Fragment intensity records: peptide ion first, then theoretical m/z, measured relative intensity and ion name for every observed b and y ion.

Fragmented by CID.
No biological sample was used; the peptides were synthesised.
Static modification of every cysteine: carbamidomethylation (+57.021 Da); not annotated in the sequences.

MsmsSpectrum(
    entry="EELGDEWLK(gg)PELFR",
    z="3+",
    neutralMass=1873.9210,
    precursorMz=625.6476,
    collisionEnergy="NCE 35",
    masses=[259.092, 322.187, 331.187, 435.271, 452.256, 508.798, 564.314, 601.838, 607.788, 656.314, 661.367, 666.359, 723.872, 752.383, 808.925, 859.347, 903.505, 972.431, 1214.569],
    heights=[10, 20, 290, 50, 460, 90, 50, 70, 60, 10, 1000, 30, 40, 90, 90, 10, 10, 40, 10],
    assignment=["b(2)", "y(2)", "y(5) 2+", "y(3)", "y(6) 2+", "y(7) 2+", "y(4)", "y(8) 2+", "b(9) 2+", "b(10) 2+", "y(5)", "y(9) 2+", "y(10) 2+", "y(11) 2+", "y(12) 2+", "b(7)", "y(6)", "b(8)", "b(9)"]
)

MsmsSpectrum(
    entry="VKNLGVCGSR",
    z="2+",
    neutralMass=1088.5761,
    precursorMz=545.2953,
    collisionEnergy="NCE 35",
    masses=[228.171, 319.172, 342.214, 455.298, 479.203, 495.761, 512.319, 578.271, 611.388, 635.293, 748.377, 771.418, 862.420, 915.472],
    heights=[130, 30, 80, 100, 170, 240, 70, 80, 70, 570, 280, 20, 1000, 10],
    assignment=["b(2)", "y(3)", "b(3)", "b(4)", "y(4)", "y(9) 2+", "b(5)", "y(5)", "b(6)", "y(6)", "y(7)", "b(7)", "y(8)", "b(9)"]
)

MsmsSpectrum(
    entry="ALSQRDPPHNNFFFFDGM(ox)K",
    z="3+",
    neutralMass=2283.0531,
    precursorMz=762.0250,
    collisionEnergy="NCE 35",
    masses=[351.170, 501.759, 556.320, 558.781, 613.265, 615.802, 671.347, 689.337, 710.311, 807.364, 836.405, 907.402, 909.939, 967.453, 1002.512, 1050.473, 1054.470, 1069.481, 1168.513, 1282.556],
    heights=[50, 20, 10, 30, 20, 20, 910, 70, 70, 1000, 40, 40, 10, 150, 10, 20, 20, 30, 20, 20],
    assignment=["y(3)", "b(9) 2+", "b(5)", "b(10) 2+", "y(5)", "b(11) 2+", "b(6)", "b(12) 2+", "y(11) 2+", "y(13) 2+", "b(14) 2+", "y(7)", "b(15) 2+", "b(16) 2+", "b(9)", "y(17) 2+", "y(8)", "b(18) 2+", "y(9)", "y(10)"]
)

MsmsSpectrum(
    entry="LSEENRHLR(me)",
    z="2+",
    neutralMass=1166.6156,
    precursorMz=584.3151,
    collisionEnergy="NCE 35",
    masses=[189.135, 201.123, 298.193, 302.219, 330.166, 355.214, 365.180, 419.736, 433.709, 439.278, 459.209, 484.257, 490.251, 527.773, 573.251, 595.379, 709.422, 729.353, 838.464, 866.411, 979.496],
    heights=[320, 50, 20, 120, 30, 1000, 40, 700, 140, 470, 40, 120, 290, 100, 70, 20, 30, 260, 30, 260, 700],
    assignment=["y(1)", "b(2)", "y(4) 2+", "y(2)", "b(3)", "y(5) 2+", "b(6) 2+", "y(6) 2+", "b(7) 2+", "y(3)", "b(4)", "y(7) 2+", "b(8) 2+", "y(8) 2+", "b(5)", "y(4)", "y(5)", "b(6)", "y(6)", "b(7)", "b(8)"]
)

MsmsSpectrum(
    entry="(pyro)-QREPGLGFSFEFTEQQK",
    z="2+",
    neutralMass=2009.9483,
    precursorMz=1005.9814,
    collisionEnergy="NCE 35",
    masses=[397.183, 403.230, 494.236, 528.753, 532.273, 551.257, 616.291, 633.320, 664.341, 689.825, 721.363, 740.349, 759.367, 780.389, 804.870, 807.894, 868.431, 872.415, 909.431, 932.929, 950.465, 955.463, 1056.500, 1102.532, 1143.532, 1231.574, 1290.600, 1347.622, 1378.643, 1460.706, 1479.690, 1517.727, 1608.733, 1614.780, 1736.792, 1743.822, 1864.850],
    heights=[230, 60, 30, 10, 120, 90, 70, 260, 410, 20, 210, 40, 10, 510, 30, 80, 620, 30, 230, 100, 20, 290, 160, 360, 310, 1000, 70, 270, 460, 50, 250, 20, 510, 280, 320, 40, 150],
    assignment=["b(3)", "y(3)", "b(4)", "y(8) 2+", "y(4)", "b(5)", "b(11) 2+", "y(5)", "b(6)", "b(12) 2+", "b(7)", "b(13) 2+", "y(13) 2+", "y(6)", "b(14) 2+", "y(14) 2+", "b(8)", "y(15) 2+", "y(7)", "b(16) 2+", "y(16) 2+", "b(9)", "y(8)", "b(10)", "y(9)", "b(11)", "y(10)", "y(11)", "b(12)", "y(12)", "b(13)", "y(13)", "b(14)", "y(14)", "b(15)", "y(15)", "b(16)"]
)